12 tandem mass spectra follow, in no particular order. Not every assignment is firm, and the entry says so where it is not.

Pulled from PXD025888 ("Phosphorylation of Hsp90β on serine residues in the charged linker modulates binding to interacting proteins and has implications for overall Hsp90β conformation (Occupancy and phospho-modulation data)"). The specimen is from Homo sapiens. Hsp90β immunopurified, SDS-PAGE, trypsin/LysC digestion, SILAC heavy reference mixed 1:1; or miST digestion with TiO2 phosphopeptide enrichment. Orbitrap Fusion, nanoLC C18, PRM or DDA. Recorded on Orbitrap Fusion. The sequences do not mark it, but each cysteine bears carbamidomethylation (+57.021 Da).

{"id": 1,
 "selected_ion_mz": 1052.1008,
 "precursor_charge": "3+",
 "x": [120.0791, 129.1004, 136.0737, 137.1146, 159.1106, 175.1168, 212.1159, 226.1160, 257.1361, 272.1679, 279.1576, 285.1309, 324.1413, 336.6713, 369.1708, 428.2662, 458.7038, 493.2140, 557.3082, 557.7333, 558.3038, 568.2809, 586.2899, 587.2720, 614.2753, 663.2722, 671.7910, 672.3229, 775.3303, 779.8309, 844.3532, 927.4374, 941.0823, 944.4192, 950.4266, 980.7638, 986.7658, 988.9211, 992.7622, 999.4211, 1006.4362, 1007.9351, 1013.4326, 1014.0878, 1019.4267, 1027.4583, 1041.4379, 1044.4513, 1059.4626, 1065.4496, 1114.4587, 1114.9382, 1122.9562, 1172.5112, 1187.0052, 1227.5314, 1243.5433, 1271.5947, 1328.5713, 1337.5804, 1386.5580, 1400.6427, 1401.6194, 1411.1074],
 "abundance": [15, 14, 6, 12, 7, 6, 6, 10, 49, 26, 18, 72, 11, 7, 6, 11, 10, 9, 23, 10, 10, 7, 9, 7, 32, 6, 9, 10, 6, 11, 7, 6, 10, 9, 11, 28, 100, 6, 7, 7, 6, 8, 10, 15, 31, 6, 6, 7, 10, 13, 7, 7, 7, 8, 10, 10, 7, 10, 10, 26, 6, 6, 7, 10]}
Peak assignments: immonium F = 120.0791; y1 = 175.1168; a2 = 257.1361; y2 = 272.1679; y4²⁺ = 279.1576; b2 = 285.1309; y5²⁺ = 336.6713; y3 = 428.2662; y7²⁺ = 458.7038; y8-H3PO4²⁺ = 493.2140; y4 = 557.3082; y9-H3PO4²⁺ = 557.7333; a5 = 558.3038; b5-H2O = 568.2809; b5 = 586.2899; y10-H3PO4²⁺ = 614.2753; y10²⁺ = 663.2722; y11-H3PO4²⁺ = 671.7910; y16-H3PO4²⁺ = 999.4211; parent-H3PO4³⁺ = 1019.4267; b9-H2O = 1041.4379; b9 = 1059.4626; y9-H3PO4 = 1114.4587; y10-H3PO4 = 1227.5314; b11 = 1271.5947; b12 = 1400.6427
Putative IDs:
#1 HFSTLKDDDLVEFS[+79.9663]DLES[+79.9663]EDDERPR (99%)
PTMs: phosphorylation on S14 and phosphorylation on S18; Bonds covered: 12 of 24

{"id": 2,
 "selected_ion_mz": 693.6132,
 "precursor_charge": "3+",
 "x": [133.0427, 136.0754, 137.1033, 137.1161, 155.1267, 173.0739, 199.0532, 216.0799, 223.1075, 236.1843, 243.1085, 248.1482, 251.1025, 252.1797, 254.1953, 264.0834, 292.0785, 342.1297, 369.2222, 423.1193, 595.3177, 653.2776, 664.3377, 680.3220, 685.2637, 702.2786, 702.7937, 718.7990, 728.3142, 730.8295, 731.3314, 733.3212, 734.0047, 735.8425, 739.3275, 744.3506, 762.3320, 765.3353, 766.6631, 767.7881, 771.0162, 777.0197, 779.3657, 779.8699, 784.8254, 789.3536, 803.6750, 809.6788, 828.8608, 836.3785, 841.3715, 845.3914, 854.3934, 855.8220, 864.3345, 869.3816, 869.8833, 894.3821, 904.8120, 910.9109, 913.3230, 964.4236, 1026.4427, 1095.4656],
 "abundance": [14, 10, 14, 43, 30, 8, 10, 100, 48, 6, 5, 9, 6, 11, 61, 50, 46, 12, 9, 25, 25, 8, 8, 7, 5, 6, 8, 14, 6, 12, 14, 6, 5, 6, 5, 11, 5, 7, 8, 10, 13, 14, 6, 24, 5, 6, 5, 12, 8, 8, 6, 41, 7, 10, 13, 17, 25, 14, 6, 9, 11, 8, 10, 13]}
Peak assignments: a1 = 133.0427; immonium Y = 136.0754; y1-H2O = 137.1161; y1 = 155.1267; y2-H2O = 236.1843; y2 = 254.1953; a2 = 264.0834; b2 = 292.0785; PED internal = 342.1297; y3 = 369.2222; b3 = 423.1193; y5 = 595.3177; y6-H3PO4 = 664.3377; y11-H3PO4²⁺ = 680.3220; y12-H3PO4²⁺ = 744.3506; y7-H3PO4 = 779.3657; y13-H3PO4²⁺ = 779.8699; y12-NH3²⁺ = 784.8254; y13²⁺ = 828.8608; y14-H3PO4²⁺ = 845.3914; b14-H3PO4²⁺ = 864.3345; y14²⁺ = 894.3821; b14-NH3²⁺ = 904.8120; y15-H3PO4²⁺ = 910.9109; b14²⁺ = 913.3230
Putative IDs:
#1 CMMAQYNR[+10.0083]HDS[+79.9663]PEDVK[+8.0142] (99%)
PTMs: a heavy SILAC label on R8, phosphorylation on S11 and a heavy SILAC label on K16; Bonds covered: 6 of 15

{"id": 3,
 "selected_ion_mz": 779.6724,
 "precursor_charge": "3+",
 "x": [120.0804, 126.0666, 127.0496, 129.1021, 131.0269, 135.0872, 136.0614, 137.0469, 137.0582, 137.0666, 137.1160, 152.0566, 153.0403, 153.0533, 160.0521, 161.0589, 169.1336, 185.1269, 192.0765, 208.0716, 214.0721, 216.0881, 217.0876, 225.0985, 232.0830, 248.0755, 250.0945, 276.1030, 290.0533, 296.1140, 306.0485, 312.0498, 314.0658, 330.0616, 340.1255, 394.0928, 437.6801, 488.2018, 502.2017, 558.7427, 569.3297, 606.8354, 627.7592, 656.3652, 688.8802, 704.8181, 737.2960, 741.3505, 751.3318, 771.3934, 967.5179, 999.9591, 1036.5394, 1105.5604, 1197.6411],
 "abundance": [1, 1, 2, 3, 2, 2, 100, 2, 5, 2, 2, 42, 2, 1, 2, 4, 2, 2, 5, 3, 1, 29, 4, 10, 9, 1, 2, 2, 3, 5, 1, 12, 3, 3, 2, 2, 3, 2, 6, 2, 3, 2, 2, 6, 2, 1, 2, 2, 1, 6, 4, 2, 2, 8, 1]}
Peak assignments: no ion series assigned
Putative IDs: no peptide assigned

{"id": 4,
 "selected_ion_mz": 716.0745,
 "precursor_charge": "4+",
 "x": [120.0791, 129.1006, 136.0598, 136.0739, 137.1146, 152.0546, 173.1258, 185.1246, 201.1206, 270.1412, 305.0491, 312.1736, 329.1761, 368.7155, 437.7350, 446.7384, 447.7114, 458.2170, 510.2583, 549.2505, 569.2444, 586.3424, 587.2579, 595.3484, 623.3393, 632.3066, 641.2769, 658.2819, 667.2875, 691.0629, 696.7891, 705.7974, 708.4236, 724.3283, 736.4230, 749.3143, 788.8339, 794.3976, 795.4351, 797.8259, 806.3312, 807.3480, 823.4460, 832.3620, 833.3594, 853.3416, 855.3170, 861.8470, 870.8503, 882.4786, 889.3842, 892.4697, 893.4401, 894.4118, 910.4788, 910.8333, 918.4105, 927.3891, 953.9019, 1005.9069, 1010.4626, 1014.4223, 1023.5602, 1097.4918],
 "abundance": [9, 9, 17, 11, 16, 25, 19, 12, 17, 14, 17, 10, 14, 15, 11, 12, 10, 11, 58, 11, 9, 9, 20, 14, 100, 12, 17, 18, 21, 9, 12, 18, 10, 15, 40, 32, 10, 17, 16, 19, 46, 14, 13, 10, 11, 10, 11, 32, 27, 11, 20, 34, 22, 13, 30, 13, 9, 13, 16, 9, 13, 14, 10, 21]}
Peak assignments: LS-CO internal = 173.1258; y1 = 185.1246; LS internal = 201.1206; b6²⁺ = 312.1736; y3 = 329.1761; b7²⁺ = 368.7155; b9-H2O²⁺ = 446.7384; y4 = 458.2170; b5 = 510.2583; y10²⁺ = 549.2505; y5-H2O = 569.2444; y5 = 587.2579; a6 = 595.3484; b6 = 623.3393; y12-H3PO4²⁺ = 641.2769; y13-H3PO4²⁺ = 705.7974; a7 = 708.4236; b7 = 736.4230; y14-H3PO4²⁺ = 749.3143; y7 = 794.3976; y15-H3PO4²⁺ = 806.3312; b8 = 823.4460; y15²⁺ = 855.3170; y16-H3PO4²⁺ = 870.8503; a9 = 882.4786; b9-H2O = 892.4697; b9-NH3 = 893.4401; b9 = 910.4788; y16-H2O²⁺ = 910.8333; y17-H3PO4²⁺ = 927.3891; y9 = 1010.4626; y19-H3PO4²⁺ = 1014.4223; b10 = 1023.5602; y10 = 1097.4918
Putative IDs:
#1 R[+10.0083]ASQGLLSSIENSES[+79.9663]DSSEAK[+8.0142]EEGSR[+10.0083] (90%)
#2 R[+10.0083]ASQGLLSSIENS[+79.9663]ESDSSEAK[+8.0142]EEGSR[+10.0083] (5%)
PTMs: a heavy SILAC label on R1, phosphorylation on S15, a heavy SILAC label on K21 and a heavy SILAC label on R26; Bonds covered: 14 of 25

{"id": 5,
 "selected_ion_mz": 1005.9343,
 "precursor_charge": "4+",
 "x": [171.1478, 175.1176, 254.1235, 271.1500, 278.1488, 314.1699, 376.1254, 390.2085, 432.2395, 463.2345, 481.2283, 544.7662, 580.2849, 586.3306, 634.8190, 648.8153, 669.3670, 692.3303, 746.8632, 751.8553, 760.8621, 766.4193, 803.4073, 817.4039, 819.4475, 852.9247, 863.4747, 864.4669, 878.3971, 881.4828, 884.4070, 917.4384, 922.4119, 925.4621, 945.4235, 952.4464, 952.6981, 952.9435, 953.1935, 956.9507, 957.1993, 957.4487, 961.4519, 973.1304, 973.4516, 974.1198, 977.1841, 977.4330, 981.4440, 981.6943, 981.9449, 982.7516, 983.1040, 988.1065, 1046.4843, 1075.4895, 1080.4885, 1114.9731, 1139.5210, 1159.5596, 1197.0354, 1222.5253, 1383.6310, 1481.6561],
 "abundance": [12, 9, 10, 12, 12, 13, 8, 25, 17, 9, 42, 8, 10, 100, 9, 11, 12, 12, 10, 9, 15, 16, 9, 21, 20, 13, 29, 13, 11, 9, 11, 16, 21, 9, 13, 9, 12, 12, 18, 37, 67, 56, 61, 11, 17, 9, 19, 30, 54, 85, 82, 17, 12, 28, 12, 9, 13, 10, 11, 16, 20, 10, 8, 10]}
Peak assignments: y1 = 175.1176; b2-NH3 = 254.1235; b2 = 271.1500; LAE internal = 314.1699; PPT[+79.9663] internal = 376.1254; y3 = 390.2085; y8-H3PO4²⁺ = 432.2395; b8²⁺ = 463.2345; y8²⁺ = 481.2283; b9²⁺ = 544.7662; b10²⁺ = 580.2849; y5 = 586.3306; b11²⁺ = 648.8153; y6-H3PO4 = 669.3670; b12²⁺ = 692.3303; b13-H2O²⁺ = 751.8553; b13²⁺ = 760.8621; y7-H3PO4 = 766.4193; b14²⁺ = 817.4039; b15²⁺ = 852.9247; y8-H3PO4 = 863.4747; y8-H3PO4 13C = 864.4669; b16²⁺ = 917.4384; b24³⁺ = 922.4119; b8 = 925.4621; y8 = 961.4519; b17-NH3²⁺ = 973.4516; y33⁴⁺ = 977.4330; parent-H3PO4⁴⁺ = 981.4440; parent-H3PO4⁴⁺ 13C = 981.6943; parent-H3PO4⁴⁺ 13C2 = 981.9449; b18²⁺ = 1046.4843; b20²⁺ = 1139.5210; b10 = 1159.5596; b21²⁺ = 1197.0354; b12 = 1383.6310; b26-H3PO4²⁺ = 1481.6561
Putative IDs:
#1 NRPGLSYHYAHSHLAEEEGEDKEDS[+79.9663]QPPT[+79.9663]PVSQR (99%)
PTMs: phosphorylation on S25 and phosphorylation on T29; Bonds covered: 19 of 33

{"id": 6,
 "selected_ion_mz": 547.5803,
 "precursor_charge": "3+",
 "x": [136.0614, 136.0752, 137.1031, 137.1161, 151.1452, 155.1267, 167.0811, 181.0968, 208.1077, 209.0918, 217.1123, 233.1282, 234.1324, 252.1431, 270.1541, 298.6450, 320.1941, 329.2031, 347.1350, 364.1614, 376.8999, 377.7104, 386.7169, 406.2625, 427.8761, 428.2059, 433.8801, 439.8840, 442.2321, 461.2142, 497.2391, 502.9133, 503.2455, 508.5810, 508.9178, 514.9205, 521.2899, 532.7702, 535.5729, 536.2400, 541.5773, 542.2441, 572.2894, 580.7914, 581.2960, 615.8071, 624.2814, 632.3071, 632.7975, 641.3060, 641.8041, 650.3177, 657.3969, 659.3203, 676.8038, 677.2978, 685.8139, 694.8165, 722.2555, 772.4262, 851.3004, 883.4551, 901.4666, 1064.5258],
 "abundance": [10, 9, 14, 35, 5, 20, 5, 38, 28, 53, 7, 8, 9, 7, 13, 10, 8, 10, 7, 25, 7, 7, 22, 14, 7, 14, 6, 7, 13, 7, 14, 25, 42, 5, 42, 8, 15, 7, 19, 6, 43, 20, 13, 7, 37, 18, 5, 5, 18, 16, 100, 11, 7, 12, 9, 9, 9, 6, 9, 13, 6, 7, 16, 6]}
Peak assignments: immonium Y = 136.0752; y1-H2O = 137.1161; y1 = 155.1267; b2-H2O = 208.1077; b2-NH3 = 209.0918; y2-H2O = 252.1431; y2 = 270.1541; y5-H2O²⁺ = 320.1941; y5²⁺ = 329.2031; y6-H2O²⁺ = 377.7104; y6²⁺ = 386.7169; y3 = 406.2625; y7-H2O²⁺ = 442.2321; parent-H3PO4³⁺ = 514.9205; y4 = 521.2899; y8²⁺ = 532.7702; parent-H2O³⁺ = 541.5773; y9-H2O²⁺ = 572.2894; y9²⁺ = 581.2960; y10-H3PO4²⁺ = 615.8071; PYEDK[+8.0142] internal = 641.3060; y5 = 657.3969; y11-H3PO4²⁺ = 659.3203; b12-H3PO4²⁺ = 694.8165; b6-H2O = 722.2555; y6 = 772.4262; b7-H2O = 851.3004; y7-H2O = 883.4551; y7 = 901.4666; y8 = 1064.5258
Putative IDs:
#1 QPSS[+79.9663]PYEDK[+8.0142]DK[+8.0142]DK[+8.0142] (95%)
PTMs: phosphorylation on S4, a heavy SILAC label on K9, a heavy SILAC label on K11 and a heavy SILAC label on K13; Bonds covered: 9 of 12

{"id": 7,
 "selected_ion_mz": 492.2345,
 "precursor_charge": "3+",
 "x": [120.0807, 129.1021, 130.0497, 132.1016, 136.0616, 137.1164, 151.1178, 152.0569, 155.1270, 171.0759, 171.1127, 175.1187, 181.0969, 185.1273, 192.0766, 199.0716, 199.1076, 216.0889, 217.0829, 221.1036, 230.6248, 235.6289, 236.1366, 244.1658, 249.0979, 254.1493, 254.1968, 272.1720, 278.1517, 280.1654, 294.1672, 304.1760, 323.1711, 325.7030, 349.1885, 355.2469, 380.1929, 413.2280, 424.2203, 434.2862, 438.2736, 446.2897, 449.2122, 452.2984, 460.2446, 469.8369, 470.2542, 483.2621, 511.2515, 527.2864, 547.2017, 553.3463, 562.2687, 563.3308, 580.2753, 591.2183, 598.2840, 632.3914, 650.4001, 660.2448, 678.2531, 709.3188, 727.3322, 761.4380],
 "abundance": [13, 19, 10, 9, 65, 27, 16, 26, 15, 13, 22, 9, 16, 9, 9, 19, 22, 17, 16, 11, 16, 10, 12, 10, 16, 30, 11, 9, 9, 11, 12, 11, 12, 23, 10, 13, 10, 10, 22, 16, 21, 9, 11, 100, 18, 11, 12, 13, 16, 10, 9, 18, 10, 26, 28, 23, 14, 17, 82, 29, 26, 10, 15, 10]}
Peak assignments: y1-H2O = 137.1164; y1 = 155.1270; PT-CO internal = 171.1127; PT-H2O internal = 181.0969; SE-H2O internal = 199.0716; PT internal = 199.1076; SE internal = 217.0829; b2-H2O = 236.1366; b2 = 254.1493; y2 = 254.1968; b3-H3PO4 = 323.1711; y6²⁺ = 325.7030; y3 = 355.2469; b4-H3PO4 = 424.2203; y4-H2O = 434.2862; y4 = 452.2984; b5-H3PO4 = 511.2515; y5 = 553.3463; b11-H3PO4²⁺ = 562.2687; b5-H2O = 591.2183; b6-H3PO4 = 598.2840; y6-H2O = 632.3914; y6 = 650.4001; b6-H2O = 678.2531; b7-H3PO4 = 727.3322; y7-H2O = 761.4380
Putative IDs:
#1 R[+10.0083]SS[+79.9663]TSSEPTPTVK[+8.0142] (50%)
#2 R[+10.0083]S[+79.9663]STSSEPTPTVK[+8.0142] (40%)
#3 R[+10.0083]SST[+79.9663]SSEPTPTVK[+8.0142] (5%)

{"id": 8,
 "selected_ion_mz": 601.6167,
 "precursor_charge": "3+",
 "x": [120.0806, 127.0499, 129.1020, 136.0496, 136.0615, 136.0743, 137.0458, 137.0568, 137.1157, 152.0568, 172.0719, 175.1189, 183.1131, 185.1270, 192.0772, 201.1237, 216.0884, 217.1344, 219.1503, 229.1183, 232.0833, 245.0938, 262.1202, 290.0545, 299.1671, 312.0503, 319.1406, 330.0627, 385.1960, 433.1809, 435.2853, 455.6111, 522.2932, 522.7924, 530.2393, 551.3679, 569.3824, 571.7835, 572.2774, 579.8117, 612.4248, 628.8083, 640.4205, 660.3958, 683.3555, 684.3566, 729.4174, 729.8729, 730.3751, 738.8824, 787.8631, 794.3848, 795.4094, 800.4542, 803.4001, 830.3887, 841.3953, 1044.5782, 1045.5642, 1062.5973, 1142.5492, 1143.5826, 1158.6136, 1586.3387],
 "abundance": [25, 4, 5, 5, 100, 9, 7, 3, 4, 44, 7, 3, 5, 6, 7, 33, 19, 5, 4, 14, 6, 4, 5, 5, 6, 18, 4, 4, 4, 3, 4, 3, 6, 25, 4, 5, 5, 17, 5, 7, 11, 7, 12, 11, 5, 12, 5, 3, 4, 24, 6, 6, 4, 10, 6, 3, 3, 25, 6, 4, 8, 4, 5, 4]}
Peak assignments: immonium F = 120.0806; y1 = 185.1270; a2 = 201.1237; b2 = 229.1183; y2 = 299.1671; GNF internal = 319.1406; GNFN internal = 433.1809; y3 = 435.2853; y9-H3PO4²⁺ = 522.7924; b5-NH3 = 530.2393; y9²⁺ = 571.7835; y9²⁺ 13C = 572.2774; y10-H3PO4²⁺ = 579.8117; y10²⁺ = 628.8083; y5 = 660.3958; y6-H3PO4 = 729.4174; y13-H3PO4²⁺ = 738.8824; y13²⁺ = 787.8631; y7-H3PO4 = 800.4542; y14-H3PO4²⁺ = 803.4001; y9-H3PO4 = 1044.5782; y9-H3PO4 13C = 1045.5642; y9 = 1142.5492; y10-H3PO4 = 1158.6136
Putative IDs:
#1 VEGNFNPFAS[+79.9663]PQK[+8.0142]NR[+10.0083] (99%)
PTMs: phosphorylation on S10, a heavy SILAC label on K13 and a heavy SILAC label on R15; Bonds covered: 7 of 14

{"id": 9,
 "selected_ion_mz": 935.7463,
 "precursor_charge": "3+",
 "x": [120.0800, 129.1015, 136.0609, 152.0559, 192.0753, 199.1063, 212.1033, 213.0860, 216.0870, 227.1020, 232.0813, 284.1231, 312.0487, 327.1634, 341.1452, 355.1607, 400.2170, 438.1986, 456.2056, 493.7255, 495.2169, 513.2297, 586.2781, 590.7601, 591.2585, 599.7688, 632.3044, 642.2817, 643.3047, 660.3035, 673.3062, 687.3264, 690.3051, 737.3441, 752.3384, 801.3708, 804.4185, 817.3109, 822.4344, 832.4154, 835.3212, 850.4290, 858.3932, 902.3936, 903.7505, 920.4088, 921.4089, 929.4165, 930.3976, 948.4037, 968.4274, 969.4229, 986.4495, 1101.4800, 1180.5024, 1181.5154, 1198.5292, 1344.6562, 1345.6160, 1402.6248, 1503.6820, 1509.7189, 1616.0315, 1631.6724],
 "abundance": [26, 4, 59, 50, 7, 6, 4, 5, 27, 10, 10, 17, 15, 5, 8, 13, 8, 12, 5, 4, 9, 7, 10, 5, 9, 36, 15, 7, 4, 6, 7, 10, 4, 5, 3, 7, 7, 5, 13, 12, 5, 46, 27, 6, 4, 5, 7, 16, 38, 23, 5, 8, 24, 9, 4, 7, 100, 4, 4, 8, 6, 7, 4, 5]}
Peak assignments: immonium F = 120.0800; PE-CO internal = 199.1063; PD internal = 213.0860; PE internal = 227.1020; PEG internal = 284.1231; PDQ internal = 341.1452; PEGA internal = 355.1607; y3 = 400.2170; PEGAT internal = 456.2056; y9²⁺ = 493.7255; PEGATG internal = 513.2297; y5 = 586.2781; y11-H2O²⁺ = 590.7601; y11-NH3²⁺ = 591.2585; y11²⁺ = 599.7688; y12²⁺ = 673.3062; y6 = 687.3264; b7-H3PO4 = 737.3441; y14²⁺ = 752.3384; y7 = 801.3708; b7-H2O = 817.3109; b7 = 835.3212; b8-H3PO4 = 850.4290; y8 = 858.3932; y18-H2O²⁺ = 920.4088; y18²⁺ = 929.4165; b8-H2O = 930.3976; b8 = 948.4037; y9-H2O = 968.4274; y9-NH3 = 969.4229; y9 = 986.4495; y10 = 1101.4800; y11-NH3 = 1181.5154; y11 = 1198.5292; y12 = 1345.6160; y13 = 1402.6248; y14 = 1503.6820; b15-H3PO4 = 1509.7189
Putative IDs:
#1 EDS[+79.9663]R[+10.0083]GSLIPEGATGFPDQGNTGENTR[+10.0083] (65%)
#2 EDSR[+10.0083]GS[+79.9663]LIPEGATGFPDQGNTGENTR[+10.0083] (35%)

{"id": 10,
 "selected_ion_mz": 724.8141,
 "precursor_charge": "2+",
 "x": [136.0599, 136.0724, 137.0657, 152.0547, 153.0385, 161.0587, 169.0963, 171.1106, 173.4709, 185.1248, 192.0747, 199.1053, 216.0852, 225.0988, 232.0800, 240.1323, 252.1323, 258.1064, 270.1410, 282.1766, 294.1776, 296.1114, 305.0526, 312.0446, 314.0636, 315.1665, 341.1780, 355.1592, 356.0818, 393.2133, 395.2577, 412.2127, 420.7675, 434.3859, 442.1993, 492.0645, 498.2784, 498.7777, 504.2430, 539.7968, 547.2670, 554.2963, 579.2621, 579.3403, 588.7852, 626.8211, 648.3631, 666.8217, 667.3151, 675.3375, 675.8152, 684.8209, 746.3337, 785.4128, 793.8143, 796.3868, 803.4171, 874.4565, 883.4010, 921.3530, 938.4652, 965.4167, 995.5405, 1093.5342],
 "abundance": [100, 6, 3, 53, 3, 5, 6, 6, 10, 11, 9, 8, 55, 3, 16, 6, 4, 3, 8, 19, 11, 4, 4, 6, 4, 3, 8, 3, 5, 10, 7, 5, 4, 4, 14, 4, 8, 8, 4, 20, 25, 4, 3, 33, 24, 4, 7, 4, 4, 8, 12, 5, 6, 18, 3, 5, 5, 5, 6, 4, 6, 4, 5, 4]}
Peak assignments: y1 = 185.1248; b3-H3PO4 = 258.1064; b4-H3PO4 = 355.1592; b3 = 356.0818; y7-H3PO4²⁺ = 393.2133; y3 = 395.2577; y7²⁺ = 442.1993; y9-H3PO4²⁺ = 498.2784; y9-H3PO4²⁺ 13C = 498.7777; y9²⁺ = 547.2670; y5 = 579.3403; y10-H3PO4²⁺ = 588.7852; y6-H3PO4 = 648.3631; parent-H3PO4²⁺ = 675.8152; y6 = 746.3337; y7-H3PO4 = 785.4128; y7 = 883.4010; y9-H3PO4 = 995.5405; y9 = 1093.5342
Putative IDs:
#1 SST[+79.9663]PLHS[+79.9663]PSPIR[+10.0083] (85%)
#2 S[+79.9663]STPLHS[+79.9663]PSPIR[+10.0083] (10%)
PTMs: phosphorylation on T3, phosphorylation on S7 and a heavy SILAC label on R12; Bonds covered: 6 of 11

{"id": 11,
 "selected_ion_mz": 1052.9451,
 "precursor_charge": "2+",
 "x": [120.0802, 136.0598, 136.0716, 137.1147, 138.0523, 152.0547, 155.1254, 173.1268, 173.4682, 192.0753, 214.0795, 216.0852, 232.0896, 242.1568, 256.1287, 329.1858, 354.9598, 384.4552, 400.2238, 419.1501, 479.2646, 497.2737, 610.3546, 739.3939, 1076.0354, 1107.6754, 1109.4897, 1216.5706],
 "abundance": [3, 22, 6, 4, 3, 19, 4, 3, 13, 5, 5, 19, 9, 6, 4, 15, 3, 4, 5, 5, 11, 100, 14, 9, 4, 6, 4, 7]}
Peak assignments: immonium F = 120.0802; y1-H2O = 137.1147; y1 = 155.1254; b3-H2O = 214.0795; b3 = 232.0896; y2 = 242.1568; PAS internal = 256.1287; y3 = 329.1858; y4 = 400.2238; y5-H2O = 479.2646; y5 = 497.2737; y6 = 610.3546; y7 = 739.3939; y11 = 1216.5706
Putative IDs:
#1 SGSLDDS[+79.9663]FSDFQELPASSK[+8.0142] (70%)
#2 SGS[+79.9663]LDDSFSDFQELPASSK[+8.0142] (15%)
#3 SGSLDDSFS[+79.9663]DFQELPASSK[+8.0142] (10%)

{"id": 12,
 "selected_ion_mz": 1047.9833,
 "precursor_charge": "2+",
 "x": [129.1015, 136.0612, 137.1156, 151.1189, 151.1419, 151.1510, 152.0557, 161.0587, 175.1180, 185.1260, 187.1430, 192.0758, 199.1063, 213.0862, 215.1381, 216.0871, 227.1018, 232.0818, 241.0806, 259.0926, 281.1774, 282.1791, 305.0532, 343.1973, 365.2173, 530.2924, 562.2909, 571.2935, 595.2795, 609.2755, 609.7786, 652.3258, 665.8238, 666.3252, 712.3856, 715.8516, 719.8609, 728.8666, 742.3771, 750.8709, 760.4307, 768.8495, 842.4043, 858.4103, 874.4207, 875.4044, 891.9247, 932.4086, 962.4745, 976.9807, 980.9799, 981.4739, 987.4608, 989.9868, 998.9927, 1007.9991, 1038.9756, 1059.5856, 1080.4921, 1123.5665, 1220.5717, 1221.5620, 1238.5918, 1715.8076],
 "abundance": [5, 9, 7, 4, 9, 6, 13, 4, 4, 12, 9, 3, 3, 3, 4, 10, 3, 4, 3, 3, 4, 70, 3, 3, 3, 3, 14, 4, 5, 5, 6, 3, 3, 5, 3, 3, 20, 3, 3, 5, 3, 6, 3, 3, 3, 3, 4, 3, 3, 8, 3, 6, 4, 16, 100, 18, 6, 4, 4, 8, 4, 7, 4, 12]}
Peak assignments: y1 = 185.1260; a2 = 187.1430; b2 = 215.1381; y2 = 282.1791; b3 = 343.1973; y3-H3PO4 = 365.2173; y9-H3PO4²⁺ = 562.2909; y12-H3PO4²⁺ = 719.8609; b7-NH3 = 742.3771; y6-H3PO4 = 760.4307; y12²⁺ = 768.8495; y6 = 858.4103; b8 = 874.4207; y15-H3PO4²⁺ = 891.9247; y15-NH3²⁺ = 932.4086; y7 = 987.4608; parent-H3PO4²⁺ = 998.9927; parent-H2O²⁺ = 1038.9756; y9-H3PO4 = 1123.5665; y9 = 1221.5620; y10-H3PO4 = 1238.5918; b15-H3PO4 = 1715.8076
Putative IDs:
#1 TLQTDSIDSFETQR[+10.0083]T[+79.9663]PR[+10.0083] (95%)
PTMs: a heavy SILAC label on R14, phosphorylation on T15 and a heavy SILAC label on R17; Bonds covered: 8 of 16